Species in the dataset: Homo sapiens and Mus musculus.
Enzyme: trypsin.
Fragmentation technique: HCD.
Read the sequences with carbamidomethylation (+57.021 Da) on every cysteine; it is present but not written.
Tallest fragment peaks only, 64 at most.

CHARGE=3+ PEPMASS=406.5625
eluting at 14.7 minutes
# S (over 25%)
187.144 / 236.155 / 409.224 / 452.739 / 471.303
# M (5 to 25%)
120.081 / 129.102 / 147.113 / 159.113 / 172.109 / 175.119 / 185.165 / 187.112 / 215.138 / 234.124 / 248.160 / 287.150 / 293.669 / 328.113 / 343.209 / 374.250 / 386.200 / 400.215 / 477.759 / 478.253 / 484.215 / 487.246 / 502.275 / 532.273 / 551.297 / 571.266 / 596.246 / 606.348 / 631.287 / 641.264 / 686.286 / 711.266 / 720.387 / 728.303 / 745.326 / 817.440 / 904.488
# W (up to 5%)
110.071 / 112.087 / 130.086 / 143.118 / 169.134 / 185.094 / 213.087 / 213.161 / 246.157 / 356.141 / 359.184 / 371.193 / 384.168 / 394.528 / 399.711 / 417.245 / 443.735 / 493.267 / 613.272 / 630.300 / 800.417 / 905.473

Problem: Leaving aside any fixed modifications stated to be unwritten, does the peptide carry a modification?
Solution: Negative.

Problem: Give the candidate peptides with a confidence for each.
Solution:
* TLVSPNKTETK 99%

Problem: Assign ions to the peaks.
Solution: y1 147.113; y2 248.160; y4 478.253; y5 606.348; y6 720.387; y7 817.440; y7^2 409.224; y8 904.488; y8^2 452.739; y9^2 502.275; b2 215.138; y1-18 129.102; y1-17 130.086; y7-17 800.417; y7-18^2 400.215; y8-18^2 443.735; y9-18^2 493.267; a2 187.144
Probably mixed in: NFRPDDPARK (3+), giving y3 374.250; y4 471.303; b5 630.300; b6 745.326